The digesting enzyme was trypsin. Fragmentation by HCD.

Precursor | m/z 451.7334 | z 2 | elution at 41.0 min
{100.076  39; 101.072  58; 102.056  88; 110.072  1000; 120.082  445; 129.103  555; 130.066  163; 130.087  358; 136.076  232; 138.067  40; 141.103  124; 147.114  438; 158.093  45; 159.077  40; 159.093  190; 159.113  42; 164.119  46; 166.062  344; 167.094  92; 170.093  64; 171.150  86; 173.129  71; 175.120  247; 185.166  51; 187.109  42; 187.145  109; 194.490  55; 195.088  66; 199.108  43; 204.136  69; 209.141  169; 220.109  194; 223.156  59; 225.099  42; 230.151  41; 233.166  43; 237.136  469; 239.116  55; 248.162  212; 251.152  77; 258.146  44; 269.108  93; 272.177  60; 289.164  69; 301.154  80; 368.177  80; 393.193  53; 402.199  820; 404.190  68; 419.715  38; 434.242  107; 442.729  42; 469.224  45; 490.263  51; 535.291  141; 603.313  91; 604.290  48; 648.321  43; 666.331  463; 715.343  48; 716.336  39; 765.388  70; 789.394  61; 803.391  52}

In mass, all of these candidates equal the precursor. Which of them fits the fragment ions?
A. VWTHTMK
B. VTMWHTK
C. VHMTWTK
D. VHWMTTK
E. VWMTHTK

Candidate C. Totals of matched b and y ions: 3 for A, 4 for B, 10 for C, 6 for D and 4 for E.

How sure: 99%
Interpreted peaks:
y1	147.11
y2	248.16
y3	434.24
y4	535.29
y5	666.33
y6	803.39
y6++	402.20
b2	237.14
b3	368.18
b4	469.22
y1-H2O	129.10
y1-NH3	130.09
y2-H2O	230.15
y5-H2O	648.32
y6-H2O++	393.19
a2	209.14
precursor-H2O++	442.73
int(HM)	269.11
H immonium	110.07
W immonium	159.09